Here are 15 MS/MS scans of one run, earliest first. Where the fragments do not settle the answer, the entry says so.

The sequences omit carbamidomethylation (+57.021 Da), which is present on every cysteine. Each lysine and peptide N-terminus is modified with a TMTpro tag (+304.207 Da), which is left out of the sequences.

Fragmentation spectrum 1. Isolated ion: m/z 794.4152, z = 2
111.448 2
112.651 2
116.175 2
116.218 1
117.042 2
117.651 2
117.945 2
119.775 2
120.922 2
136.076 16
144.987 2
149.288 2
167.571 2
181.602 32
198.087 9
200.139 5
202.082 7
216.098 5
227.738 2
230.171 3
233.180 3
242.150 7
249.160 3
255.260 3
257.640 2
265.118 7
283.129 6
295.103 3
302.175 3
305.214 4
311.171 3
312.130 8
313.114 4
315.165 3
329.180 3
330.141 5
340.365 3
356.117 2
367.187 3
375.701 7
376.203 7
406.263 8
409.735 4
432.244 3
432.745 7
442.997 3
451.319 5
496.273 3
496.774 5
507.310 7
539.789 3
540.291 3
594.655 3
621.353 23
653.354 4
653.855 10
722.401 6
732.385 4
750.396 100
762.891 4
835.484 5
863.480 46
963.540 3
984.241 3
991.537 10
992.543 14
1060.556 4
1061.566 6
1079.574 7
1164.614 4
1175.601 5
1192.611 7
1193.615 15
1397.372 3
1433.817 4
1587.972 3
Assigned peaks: 136.076 = imm(Y) | 198.087 = int TN-H2O | 202.082 = int SN | 216.098 = int TN | 242.150 = int IQ | 265.118 = y2-H2O | 283.129 = y2 | 305.214 = whole tag | 311.171 = int IQS-H2O | 312.130 = int QSN-H2O | 315.165 = int SNI | 329.180 = int IQS | 330.141 = int QSN | 406.263 = b1 | 507.310 = b2 | 621.353 = b3 | 722.401 = a4 | 732.385 = b4-H2O | 750.396 = b4 | 835.484 = a5 | 863.480 = b5 | 963.540 = a6 | 991.537 = b6 | 1060.556 = b7-H2O | 1164.614 = a8 | 1192.611 = b8
Rank 1: TTNEIQSNIYT
Match confidence: 0.99
From protein: Proteasome assembly chaperone 1 (Psmg1, Q9JK23)

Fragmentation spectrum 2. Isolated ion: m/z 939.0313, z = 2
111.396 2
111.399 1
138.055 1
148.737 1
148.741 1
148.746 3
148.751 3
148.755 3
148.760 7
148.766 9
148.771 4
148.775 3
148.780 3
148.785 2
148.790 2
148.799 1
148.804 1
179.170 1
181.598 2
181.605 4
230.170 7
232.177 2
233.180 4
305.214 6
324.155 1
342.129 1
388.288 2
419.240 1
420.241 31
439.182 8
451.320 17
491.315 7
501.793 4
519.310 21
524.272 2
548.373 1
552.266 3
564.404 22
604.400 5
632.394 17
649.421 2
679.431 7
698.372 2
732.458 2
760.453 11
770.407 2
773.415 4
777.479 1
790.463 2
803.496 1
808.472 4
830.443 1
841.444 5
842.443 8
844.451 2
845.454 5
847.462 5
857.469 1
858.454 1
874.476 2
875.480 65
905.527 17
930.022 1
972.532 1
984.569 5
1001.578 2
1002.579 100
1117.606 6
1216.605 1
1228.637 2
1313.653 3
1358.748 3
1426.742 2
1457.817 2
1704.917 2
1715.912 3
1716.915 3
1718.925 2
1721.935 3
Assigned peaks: 305.214 = whole tag | 324.155 = int PPE | 342.129 = int PED | 420.241 = b1 | 439.182 = int DPPE | 451.320 = y1 | 491.315 = a2 | 501.793 = y6^2 | 519.310 = b2 | 552.266 = int PPEDL | 564.404 = y2 | 604.400 = a3 | 632.394 = b3 | 679.431 = y3 | 732.458 = a4 | 760.453 = b4 | 790.463 = y4-H2O | 808.472 = y4 | 857.469 = b5-H2O | 858.454 = b5-NH3 | 875.480 = b5 | 905.527 = y5 | 930.022 = parent-H2O^2 | 972.532 = b6 | 984.569 = y6-H2O | 1002.579 = y6 | 1117.606 = y7 | 1228.637 = y8-NH3 | 1313.653 = b9 | 1358.748 = y9 | 1426.742 = b10 | 1457.817 = y10
Rank 1: DVIQDPPEDLK
Match confidence: 0.99

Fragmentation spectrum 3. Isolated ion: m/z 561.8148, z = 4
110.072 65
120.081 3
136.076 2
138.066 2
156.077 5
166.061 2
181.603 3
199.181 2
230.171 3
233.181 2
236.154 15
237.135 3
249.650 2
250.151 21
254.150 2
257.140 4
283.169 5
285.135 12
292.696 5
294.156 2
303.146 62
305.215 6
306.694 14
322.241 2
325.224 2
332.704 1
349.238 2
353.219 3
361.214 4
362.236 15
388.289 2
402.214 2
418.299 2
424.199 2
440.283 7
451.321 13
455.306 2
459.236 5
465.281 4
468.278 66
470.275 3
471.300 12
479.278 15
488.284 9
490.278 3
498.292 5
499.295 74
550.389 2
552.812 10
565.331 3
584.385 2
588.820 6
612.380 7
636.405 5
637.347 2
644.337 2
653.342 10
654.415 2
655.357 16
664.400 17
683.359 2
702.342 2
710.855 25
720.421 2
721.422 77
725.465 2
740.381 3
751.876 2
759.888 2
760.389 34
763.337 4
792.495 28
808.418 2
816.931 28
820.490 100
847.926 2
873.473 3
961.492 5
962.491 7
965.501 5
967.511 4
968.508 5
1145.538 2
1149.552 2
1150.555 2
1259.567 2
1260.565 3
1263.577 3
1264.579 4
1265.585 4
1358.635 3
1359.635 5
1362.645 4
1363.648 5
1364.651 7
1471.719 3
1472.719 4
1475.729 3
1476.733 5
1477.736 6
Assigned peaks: 110.072 = imm(H) | 120.081 = imm(F) | 250.151 = b2^2 | 305.215 = whole tag | 306.694 = b3^2 | 362.236 = b1 | 451.321 = y1 | 471.300 = a2 | 499.295 = b2 | 550.389 = y2 | 584.385 = a3 | 612.380 = b3 | 644.337 = y8-H2O^2 | 653.342 = y8^2 | 683.359 = b9^2 | 702.342 = y9-NH3^2 | 710.855 = y9^2 | 725.465 = b4 | 740.381 = b10^2 | 751.876 = y10-NH3^2 | 760.389 = y10^2 | 808.418 = y11-NH3^2 | 816.931 = y11^2 | 847.926 = b12^2 | 873.473 = y12^2
Rank 1: GHILVDEFQNTNVK, carrying a sodium ion in place of a proton (+21.982 Da) at an undetermined site
Match confidence: 0.90
From protein: Glutathione reductase, mitochondrial (Gsr, P47791)

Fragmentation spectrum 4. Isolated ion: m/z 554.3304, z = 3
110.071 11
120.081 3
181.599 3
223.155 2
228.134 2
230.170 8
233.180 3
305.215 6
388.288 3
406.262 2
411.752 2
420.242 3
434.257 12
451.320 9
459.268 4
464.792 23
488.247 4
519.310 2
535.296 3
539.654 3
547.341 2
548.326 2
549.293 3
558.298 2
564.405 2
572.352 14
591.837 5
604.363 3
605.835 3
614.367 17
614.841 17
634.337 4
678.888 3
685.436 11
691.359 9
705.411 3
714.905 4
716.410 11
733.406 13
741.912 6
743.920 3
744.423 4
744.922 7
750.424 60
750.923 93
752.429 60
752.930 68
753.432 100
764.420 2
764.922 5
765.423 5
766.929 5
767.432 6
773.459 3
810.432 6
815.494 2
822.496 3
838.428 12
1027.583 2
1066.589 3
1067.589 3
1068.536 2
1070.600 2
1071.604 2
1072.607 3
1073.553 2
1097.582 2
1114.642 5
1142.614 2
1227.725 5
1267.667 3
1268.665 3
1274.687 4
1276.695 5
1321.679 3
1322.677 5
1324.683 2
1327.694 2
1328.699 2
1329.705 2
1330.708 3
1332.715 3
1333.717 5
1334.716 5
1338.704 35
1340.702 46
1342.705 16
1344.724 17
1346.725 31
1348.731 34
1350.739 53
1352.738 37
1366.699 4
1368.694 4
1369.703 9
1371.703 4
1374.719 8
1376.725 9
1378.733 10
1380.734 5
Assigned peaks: -
Rank 1: no reliable match

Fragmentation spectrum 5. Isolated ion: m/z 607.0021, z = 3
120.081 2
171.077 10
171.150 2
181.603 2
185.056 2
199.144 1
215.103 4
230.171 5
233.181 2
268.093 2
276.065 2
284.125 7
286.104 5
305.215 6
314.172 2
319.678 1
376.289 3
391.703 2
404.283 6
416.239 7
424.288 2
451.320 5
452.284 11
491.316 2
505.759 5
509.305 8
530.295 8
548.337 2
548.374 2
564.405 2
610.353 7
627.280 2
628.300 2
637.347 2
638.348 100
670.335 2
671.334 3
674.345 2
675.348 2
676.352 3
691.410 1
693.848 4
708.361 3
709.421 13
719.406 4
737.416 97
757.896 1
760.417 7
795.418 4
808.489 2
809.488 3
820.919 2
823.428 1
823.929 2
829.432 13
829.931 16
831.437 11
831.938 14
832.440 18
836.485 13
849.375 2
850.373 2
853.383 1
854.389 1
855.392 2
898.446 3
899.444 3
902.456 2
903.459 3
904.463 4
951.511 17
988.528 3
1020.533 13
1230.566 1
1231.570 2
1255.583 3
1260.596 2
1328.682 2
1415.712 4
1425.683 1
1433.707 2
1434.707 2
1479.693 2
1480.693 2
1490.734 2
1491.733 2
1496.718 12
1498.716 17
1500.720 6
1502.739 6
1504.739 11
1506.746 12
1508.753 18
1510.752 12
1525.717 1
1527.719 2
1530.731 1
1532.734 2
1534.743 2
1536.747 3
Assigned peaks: 305.215 = whole tag | 376.289 = a1 | 404.283 = b1 | 451.320 = y1 | 491.316 = b2 | 530.295 = y6^2 | 548.337 = b3 | 564.405 = y2 | 708.361 = y10^2 | 760.417 = b5 | 809.488 = y4 | 1255.583 = b9 | 1328.682 = y9 | 1415.712 = y10
Rank 1: VSGPDLDMNLK + a sodium ion in place of a proton (+21.982 Da) (site open)
Match confidence: 0.40
Not ruled out: something else - 0.60

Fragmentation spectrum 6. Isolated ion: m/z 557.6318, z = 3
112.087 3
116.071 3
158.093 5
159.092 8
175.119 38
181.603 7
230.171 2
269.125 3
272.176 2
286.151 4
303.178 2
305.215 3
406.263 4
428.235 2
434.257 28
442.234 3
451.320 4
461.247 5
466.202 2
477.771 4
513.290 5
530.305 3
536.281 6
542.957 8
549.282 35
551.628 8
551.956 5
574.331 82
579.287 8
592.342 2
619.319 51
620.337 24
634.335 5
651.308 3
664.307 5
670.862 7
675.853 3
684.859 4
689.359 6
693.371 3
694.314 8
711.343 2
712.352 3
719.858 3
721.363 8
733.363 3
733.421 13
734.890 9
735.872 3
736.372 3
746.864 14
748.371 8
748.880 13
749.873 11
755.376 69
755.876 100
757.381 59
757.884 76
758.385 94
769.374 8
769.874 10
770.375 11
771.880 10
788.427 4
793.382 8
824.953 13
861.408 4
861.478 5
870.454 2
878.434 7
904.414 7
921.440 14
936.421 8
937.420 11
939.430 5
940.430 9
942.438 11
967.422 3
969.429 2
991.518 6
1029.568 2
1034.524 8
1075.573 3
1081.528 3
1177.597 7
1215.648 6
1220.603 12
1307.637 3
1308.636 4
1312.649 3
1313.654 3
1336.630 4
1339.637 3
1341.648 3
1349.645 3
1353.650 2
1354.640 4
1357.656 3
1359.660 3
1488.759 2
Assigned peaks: 112.087 = imm(R-NH3) | 158.093 = y1-NH3 | 159.092 = imm(W) | 175.119 = y1 | 286.151 = y2-NH3 | 303.178 = y2 | 305.215 = whole tag | 406.263 = a1 | 434.257 = b1 | 461.247 = y4 | 551.628 = parent-H2O^3 | 551.956 = parent-NH3^3 | 574.331 = y5 | 592.342 = a2 | 619.319 = y10^2 | 620.337 = b2 | 694.314 = y6-NH3 | 711.343 = y6 | 733.421 = b3 | 793.382 = y7-NH3 | 861.478 = b4 | 921.440 = y8-NH3 | 1034.524 = y9-NH3 | 1220.603 = y10-NH3
Rank 1: EWLQVDLGTQR with a sodium ion in place of a proton (+21.982 Da); the site is not settled
Match confidence: 0.90
From protein: Lactadherin (Mfge8, P21956)

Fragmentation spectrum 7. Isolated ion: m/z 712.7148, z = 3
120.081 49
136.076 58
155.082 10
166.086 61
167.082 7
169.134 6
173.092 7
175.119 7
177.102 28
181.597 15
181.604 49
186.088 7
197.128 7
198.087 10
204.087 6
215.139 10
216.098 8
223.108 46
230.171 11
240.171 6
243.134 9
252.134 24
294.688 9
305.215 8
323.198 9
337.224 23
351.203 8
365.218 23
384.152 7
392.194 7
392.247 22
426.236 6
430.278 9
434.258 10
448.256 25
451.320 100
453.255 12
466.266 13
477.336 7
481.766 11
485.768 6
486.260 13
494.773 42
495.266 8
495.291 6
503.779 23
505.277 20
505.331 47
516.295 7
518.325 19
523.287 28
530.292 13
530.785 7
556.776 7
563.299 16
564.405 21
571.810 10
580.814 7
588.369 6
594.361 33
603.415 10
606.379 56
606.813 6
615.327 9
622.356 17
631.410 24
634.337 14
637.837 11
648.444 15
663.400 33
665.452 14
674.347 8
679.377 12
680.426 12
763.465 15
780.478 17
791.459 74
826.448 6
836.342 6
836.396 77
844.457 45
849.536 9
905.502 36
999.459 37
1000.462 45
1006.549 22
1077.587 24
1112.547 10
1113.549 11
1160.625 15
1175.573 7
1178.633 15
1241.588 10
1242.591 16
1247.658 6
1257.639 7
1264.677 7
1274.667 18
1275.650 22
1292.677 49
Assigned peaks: 120.081 = imm(F) | 166.086 = y1 | 223.108 = y2 | 252.134 = int PPG | 305.215 = whole tag | 365.218 = int PPGL | 392.247 = b1 | 426.236 = int PGLTG | 466.266 = int PPGLT | 477.336 = a2 | 505.331 = b2 | 523.287 = int PPGLTG | 588.369 = b3-H2O | 606.379 = b3 | 663.400 = b4 | 763.465 = a5 | 791.459 = b5 | 826.448 = y9-H2O | 844.457 = y9 | 905.502 = b6 | 1006.549 = b7 | 1077.587 = b8 | 1113.549 = y12-NH3 | 1160.625 = b9-H2O | 1178.633 = b9 | 1264.677 = a10 | 1274.667 = b10-H2O | 1275.650 = b10-NH3 | 1292.677 = b10
Rank 1: SLTGQNTATNPPGLTGVGF
Match confidence: 0.99
From protein: E3 ubiquitin-protein ligase RNF126 (Rnf126, Q91YL2)

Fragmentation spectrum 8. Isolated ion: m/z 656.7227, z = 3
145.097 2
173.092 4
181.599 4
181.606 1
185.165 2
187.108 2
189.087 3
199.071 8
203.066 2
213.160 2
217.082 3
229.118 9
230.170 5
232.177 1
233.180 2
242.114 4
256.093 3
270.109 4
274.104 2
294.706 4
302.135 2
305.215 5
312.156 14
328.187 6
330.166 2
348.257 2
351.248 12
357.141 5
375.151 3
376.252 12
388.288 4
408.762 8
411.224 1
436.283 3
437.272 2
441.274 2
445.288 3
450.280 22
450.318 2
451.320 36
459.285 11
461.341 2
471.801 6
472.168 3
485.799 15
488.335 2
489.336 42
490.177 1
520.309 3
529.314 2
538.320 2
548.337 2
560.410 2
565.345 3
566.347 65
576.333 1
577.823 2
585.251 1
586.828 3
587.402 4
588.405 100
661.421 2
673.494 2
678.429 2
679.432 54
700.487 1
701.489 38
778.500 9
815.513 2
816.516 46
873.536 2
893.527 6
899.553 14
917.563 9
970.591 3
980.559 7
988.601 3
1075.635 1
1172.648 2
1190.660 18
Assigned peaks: 145.097 = int TA-CO | 173.092 = int TA | 185.165 = int IV-CO | 189.087 = int DT-CO | 199.071 = int DT-H2O | 203.066 = int SD | 213.160 = int IV | 217.082 = int DT | 229.118 = int LD | 256.093 = int ASD-H2O | 274.104 = int ASD | 302.135 = int SDV | 305.215 = whole tag | 312.156 = int LDT-H2O | 328.187 = int VLD | 330.166 = int LDT | 348.257 = a1 | 375.151 = int DTAS | 376.252 = b1 | 441.274 = int IVLD | 451.320 = y1 | 461.341 = a2 | 489.336 = b2 | 548.337 = y2-H2O | 560.410 = a3 | 566.347 = y2 | 588.405 = b3 | 661.421 = y3-H2O | 673.494 = a4 | 679.432 = y3 | 701.489 = b4 | 778.500 = y4 | 816.516 = b5 | 893.527 = y5 | 899.553 = b6-H2O | 917.563 = b6 | 970.591 = b7-H2O | 980.559 = y6 | 988.601 = b7 | 1075.635 = b8 | 1172.648 = b9-H2O | 1190.660 = b9
Rank 1: AIVLDTASDVLDK
Match confidence: 0.99
From protein: Talin-1 (Tln1, P26039)

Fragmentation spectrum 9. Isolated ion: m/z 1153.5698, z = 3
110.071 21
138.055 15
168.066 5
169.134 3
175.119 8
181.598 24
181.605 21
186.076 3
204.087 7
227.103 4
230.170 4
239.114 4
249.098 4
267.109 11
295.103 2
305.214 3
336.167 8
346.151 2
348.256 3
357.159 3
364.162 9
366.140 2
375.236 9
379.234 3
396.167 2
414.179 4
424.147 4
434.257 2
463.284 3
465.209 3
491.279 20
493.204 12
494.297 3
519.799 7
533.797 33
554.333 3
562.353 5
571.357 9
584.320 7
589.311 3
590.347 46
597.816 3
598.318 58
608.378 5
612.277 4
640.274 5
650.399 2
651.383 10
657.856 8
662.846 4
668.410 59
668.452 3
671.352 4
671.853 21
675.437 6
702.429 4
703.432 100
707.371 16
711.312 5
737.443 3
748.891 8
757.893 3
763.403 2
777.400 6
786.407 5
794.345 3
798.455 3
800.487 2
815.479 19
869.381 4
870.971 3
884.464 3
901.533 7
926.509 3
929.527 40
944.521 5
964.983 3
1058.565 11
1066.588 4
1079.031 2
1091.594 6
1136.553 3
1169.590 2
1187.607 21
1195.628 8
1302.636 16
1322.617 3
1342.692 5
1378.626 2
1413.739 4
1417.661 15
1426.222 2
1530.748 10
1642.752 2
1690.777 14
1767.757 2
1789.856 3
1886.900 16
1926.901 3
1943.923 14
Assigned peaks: 110.071 = imm(H) | 175.119 = y1 | 227.103 = int PE | 239.114 = int EH-CO | 249.098 = int EH-H2O | 267.109 = int EH | 305.214 = whole tag | 346.151 = int PEH-H2O | 357.159 = int PVC | 364.162 = int PEH | 375.236 = y3 | 396.167 = int HEF-H2O | 414.179 = int HEF | 463.284 = a2 | 491.279 = b2 | 493.204 = int PEHE | 494.297 = int PPVSI | 533.797 = b7^2 | 554.333 = y5-NH3 | 562.353 = a3 | 571.357 = y5 | 589.311 = b8-H2O^2 | 590.347 = b3 | 598.318 = b8^2 | 640.274 = int PEHEF | 650.399 = y6-H2O | 651.383 = y6-NH3 | 662.846 = b9-H2O^2 | 668.410 = y6 | 671.853 = b9^2 | 675.437 = a4 | 703.432 = b4 | 707.371 = b10^2 | 711.312 = int PEHEFA | 748.891 = b11-H2O^2 | 757.893 = b11^2 | 777.400 = b12-H2O^2 | 786.407 = b12^2 | 798.455 = y7-NH3 | 800.487 = b5 | 815.479 = y7 | 884.464 = b14^2 | 901.533 = a6 | 926.509 = y8-H2O | 929.527 = b6 | 944.521 = y8 | 1058.565 = y9 | 1066.588 = b7 | 1169.590 = y10-H2O | 1187.607 = y10 | 1195.628 = b8 | 1302.636 = y11 | 1342.692 = b9 | 1413.739 = b10 | 1417.661 = y12 | 1530.748 = y13 | 1690.777 = y14 | 1789.856 = y15 | 1886.900 = y16 | 1926.901 = y17-NH3 | 1943.923 = y17
Rank 1: GEVIPEHEFATGPVCLDDENEFPPVSIR at M+1
Match confidence: 0.99
From protein: Isoform 2 of WD repeat domain phosphoinositide-interacting protein 1 (Wipi1, Q8R3E3-2)

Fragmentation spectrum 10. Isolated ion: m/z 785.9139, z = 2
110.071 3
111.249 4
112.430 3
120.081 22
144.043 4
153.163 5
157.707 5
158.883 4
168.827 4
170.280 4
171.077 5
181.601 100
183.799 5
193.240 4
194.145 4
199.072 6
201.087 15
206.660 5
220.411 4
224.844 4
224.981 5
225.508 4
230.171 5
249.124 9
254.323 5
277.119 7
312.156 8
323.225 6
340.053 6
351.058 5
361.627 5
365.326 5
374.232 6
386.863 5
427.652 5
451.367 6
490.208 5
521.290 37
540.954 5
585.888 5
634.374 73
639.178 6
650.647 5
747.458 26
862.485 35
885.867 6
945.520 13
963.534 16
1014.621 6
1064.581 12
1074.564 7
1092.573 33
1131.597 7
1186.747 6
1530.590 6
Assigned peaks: 120.081 = imm(F) | 201.087 = y2-H2O | 249.124 = int FE-CO | 277.119 = int FE | 521.290 = b2 | 634.374 = b3 | 747.458 = b4 | 862.485 = b5 | 945.520 = b6-H2O | 963.534 = b6 | 1064.581 = a7 | 1074.564 = b7-H2O | 1092.573 = b7
Rank 1: TDILDTEIFEA
Match confidence: 0.99
From protein: PHD finger protein 3 (Phf3, B2RQG2)

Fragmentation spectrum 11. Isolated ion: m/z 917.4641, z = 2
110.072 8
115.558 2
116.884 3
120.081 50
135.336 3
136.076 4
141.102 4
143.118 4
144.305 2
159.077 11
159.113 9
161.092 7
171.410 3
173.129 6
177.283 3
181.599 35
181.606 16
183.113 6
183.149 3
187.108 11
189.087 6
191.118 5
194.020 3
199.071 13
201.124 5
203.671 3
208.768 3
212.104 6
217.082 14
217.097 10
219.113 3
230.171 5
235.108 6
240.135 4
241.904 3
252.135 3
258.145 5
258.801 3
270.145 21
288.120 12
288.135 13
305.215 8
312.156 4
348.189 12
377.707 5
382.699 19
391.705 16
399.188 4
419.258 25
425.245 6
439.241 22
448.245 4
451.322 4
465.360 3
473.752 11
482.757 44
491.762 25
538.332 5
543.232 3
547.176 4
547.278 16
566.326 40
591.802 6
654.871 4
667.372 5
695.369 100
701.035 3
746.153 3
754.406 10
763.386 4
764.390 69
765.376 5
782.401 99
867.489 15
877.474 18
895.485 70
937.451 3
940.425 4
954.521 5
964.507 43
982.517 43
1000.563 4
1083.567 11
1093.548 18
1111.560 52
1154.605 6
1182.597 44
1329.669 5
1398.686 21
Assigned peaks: 120.081 = imm(F) | 159.077 = int AS | 159.113 = int SV-CO | 161.092 = y2 | 173.129 = int SL-CO | 183.113 = int SL-H2O | 187.108 = int SV | 189.087 = int ES-CO | 191.118 = int AF-CO | 199.071 = int ES-H2O | 201.124 = int SL | 217.082 = int ES | 217.097 = int FS-H2O | 219.113 = int AF | 235.108 = int FS | 240.135 = int SVA-H2O | 258.145 = int SVA | 288.120 = int SEA | 305.215 = whole tag | 419.258 = b1 | 538.332 = a2 | 566.326 = b2 | 667.372 = a3 | 695.369 = b3 | 754.406 = a4 | 764.390 = b4-H2O | 765.376 = b4-NH3 | 782.401 = b4 | 867.489 = a5 | 877.474 = b5-H2O | 895.485 = b5 | 954.521 = a6 | 964.507 = b6-H2O | 982.517 = b6 | 1083.567 = a7 | 1093.548 = b7-H2O | 1111.560 = b7 | 1154.605 = a8 | 1182.597 = b8 | 1329.669 = b9 | 1398.686 = b10-H2O
Rank 1: NFESLSEAFSVASAA
Match confidence: 0.99
From protein: Dolichyl-diphosphooligosaccharide--protein glycosyltransferase subunit 2 (Rpn2, Q9DBG6)

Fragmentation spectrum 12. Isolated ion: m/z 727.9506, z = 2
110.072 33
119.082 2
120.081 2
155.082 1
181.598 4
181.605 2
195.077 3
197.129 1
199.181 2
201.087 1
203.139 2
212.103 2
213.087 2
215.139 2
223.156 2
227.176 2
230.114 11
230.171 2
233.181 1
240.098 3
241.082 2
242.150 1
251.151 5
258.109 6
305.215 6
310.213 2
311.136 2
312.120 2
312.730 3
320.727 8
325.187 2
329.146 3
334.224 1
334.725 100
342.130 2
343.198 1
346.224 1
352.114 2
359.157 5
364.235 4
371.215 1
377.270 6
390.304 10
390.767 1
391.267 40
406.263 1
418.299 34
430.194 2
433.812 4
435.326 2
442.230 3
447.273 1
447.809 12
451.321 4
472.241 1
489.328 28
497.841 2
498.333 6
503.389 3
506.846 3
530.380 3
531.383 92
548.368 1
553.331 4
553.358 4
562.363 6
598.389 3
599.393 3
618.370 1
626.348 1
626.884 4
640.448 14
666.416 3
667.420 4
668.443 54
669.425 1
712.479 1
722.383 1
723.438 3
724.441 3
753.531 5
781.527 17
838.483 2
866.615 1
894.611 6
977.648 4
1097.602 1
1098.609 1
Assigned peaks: 110.072 = imm(H) | 197.129 = int LT-H2O | 199.181 = int LL-CO | 201.087 = int EA | 203.139 = y2 | 212.103 = int TQ-H2O | 215.139 = int LT | 223.156 = int LH-CO | 227.176 = int LL | 230.114 = int TQ | 240.098 = int QE-H2O | 251.151 = int LH | 258.109 = int QE | 305.215 = whole tag | 311.136 = int QEA-H2O | 325.187 = int LTQ-H2O | 329.146 = int QEA | 343.198 = int LTQ | 359.157 = int TQE | 364.235 = int LHL | 390.304 = a1 | 418.299 = b1 | 430.194 = int TQEA | 442.230 = y4-H2O | 447.809 = b5^2 | 472.241 = int LTQE | 489.328 = b6-H2O^2 | 498.333 = b6^2 | 503.389 = a2 | 531.383 = b2 | 553.358 = b7-H2O^2 | 562.363 = b7^2 | 618.370 = b8-NH3^2 | 626.884 = b8^2 | 640.448 = a3 | 668.443 = b3 | 753.531 = a4 | 781.527 = b4 | 866.615 = a5 | 894.611 = b5 | 977.648 = b6-H2O
Rank 1: ILHLLTQEAL
Match confidence: 0.99
From protein: Delta-1-pyrroline-5-carboxylate synthase (Aldh18a1, Q9Z110)

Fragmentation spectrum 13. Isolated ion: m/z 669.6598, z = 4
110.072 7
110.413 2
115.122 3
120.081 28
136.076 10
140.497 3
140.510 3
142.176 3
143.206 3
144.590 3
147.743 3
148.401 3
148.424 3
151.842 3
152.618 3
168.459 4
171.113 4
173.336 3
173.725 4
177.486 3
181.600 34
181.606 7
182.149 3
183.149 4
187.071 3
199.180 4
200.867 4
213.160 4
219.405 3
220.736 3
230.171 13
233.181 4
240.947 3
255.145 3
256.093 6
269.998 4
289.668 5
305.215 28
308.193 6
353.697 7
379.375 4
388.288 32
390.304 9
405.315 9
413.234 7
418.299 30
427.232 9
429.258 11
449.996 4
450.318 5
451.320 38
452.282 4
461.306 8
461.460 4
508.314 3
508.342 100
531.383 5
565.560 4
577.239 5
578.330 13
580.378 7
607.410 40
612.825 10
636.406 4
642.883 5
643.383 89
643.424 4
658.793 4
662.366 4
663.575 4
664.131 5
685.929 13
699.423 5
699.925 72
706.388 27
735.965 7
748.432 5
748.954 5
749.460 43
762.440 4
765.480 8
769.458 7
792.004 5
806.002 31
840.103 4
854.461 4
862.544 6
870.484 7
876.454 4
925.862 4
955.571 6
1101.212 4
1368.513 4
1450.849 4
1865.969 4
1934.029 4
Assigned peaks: 120.081 = imm(F) | 171.113 = int LG | 187.071 = int GE | 213.160 = int LV | 305.215 = whole tag | 390.304 = a1 | 418.299 = b1 | 451.320 = y1 | 508.342 = y2 | 578.330 = b2 | 580.378 = int FK | 607.410 = y3 | 643.383 = b5^2 | 699.925 = b6^2 | 706.388 = b3 | 749.460 = b7^2 | 765.480 = y5 | 806.002 = b8^2 | 862.544 = b9^2 | 955.571 = b11^2
Rank 1: ICQFKLVLLGESAVGK at M+1
Match confidence: 0.99

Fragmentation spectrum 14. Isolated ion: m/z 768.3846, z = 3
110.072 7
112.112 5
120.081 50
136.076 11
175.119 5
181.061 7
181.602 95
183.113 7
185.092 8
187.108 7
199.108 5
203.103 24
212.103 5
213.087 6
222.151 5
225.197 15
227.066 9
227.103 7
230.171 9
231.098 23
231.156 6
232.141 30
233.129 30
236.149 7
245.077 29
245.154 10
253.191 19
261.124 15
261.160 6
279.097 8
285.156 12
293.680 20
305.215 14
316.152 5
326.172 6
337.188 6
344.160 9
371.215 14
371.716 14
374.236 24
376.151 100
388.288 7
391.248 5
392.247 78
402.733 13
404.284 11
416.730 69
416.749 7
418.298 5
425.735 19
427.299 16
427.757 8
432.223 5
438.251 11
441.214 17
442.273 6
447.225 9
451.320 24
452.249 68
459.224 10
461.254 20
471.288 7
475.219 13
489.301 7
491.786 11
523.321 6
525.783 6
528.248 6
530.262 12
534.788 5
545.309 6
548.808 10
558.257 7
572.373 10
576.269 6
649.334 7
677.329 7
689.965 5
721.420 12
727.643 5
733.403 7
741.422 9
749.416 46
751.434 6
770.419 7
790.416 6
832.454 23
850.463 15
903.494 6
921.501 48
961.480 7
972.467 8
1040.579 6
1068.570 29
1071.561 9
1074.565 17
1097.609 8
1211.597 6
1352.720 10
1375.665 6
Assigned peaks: 120.081 = imm(F) | 136.076 = imm(Y) | 245.077 = y2-H2O | 285.156 = int LGN | 305.215 = whole tag | 316.152 = int DVT | 376.151 = int PYD | 392.247 = b1 | 432.223 = int FLGN | 459.224 = int PPYT | 471.288 = b2-H2O | 475.219 = int PYDV | 489.301 = b2 | 530.262 = int PPYTA | 576.269 = int PYDVT | 677.329 = int PPYTAF | 721.420 = a4 | 749.416 = b4 | 832.454 = b5-H2O | 850.463 = b5 | 903.494 = b6-H2O | 921.501 = b6 | 1040.579 = a7 | 1068.570 = b7 | 1352.720 = b10
Rank 1: SPPYTAFLGNLPYDVTED
Match confidence: 0.90
From protein: Eukaryotic translation initiation factor 4B (Eif4b, Q8BGD9)

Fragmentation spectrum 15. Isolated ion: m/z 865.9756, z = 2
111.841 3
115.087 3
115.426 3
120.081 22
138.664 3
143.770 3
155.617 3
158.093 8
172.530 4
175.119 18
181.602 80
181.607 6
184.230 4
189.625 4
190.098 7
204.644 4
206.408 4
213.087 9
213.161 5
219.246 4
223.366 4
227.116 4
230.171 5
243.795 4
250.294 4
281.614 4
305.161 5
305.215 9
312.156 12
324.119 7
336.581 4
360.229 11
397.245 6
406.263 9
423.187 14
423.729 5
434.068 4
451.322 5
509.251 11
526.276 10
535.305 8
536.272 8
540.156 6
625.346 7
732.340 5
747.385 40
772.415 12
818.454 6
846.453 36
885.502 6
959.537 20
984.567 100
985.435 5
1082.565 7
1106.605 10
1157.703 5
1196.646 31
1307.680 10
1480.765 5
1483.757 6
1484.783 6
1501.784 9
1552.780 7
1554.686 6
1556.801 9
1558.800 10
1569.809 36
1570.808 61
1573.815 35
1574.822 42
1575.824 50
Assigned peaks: 120.081 = imm(F) | 158.093 = y1-NH3 | 175.119 = y1 | 213.087 = int PD | 213.161 = int VI | 305.161 = y2-NH3 | 305.215 = whole tag | 312.156 = int PDV | 360.229 = int VIF | 406.263 = b1 | 509.251 = y4-NH3 | 526.276 = y4 | 535.305 = b2 | 625.346 = y5 | 747.385 = b4 | 772.415 = y6 | 818.454 = a5 | 846.453 = b5 | 885.502 = y7 | 959.537 = b6 | 984.567 = y8 | 1082.565 = y9-NH3 | 1106.605 = b7 | 1196.646 = y10 | 1307.680 = y11-H2O
Rank 1: TT[Formyl]PDVIFVFGFR
Match confidence: 0.90
From protein: Small ribosomal subunit protein eS24 (Rps24, P62849)

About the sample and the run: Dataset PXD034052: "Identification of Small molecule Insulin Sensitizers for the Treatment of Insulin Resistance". The biological material was derived from Mus musculus. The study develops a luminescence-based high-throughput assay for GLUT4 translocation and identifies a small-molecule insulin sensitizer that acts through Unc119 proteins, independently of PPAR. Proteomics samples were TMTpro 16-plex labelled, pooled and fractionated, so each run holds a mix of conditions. Experimental condition: multiplex: pooled TMTpro-16plex channels of mixed experimental conditions. The proteins underwent trypsin digestion. Fragment spectra were generated by HCD and measured on Orbitrap Eclipse.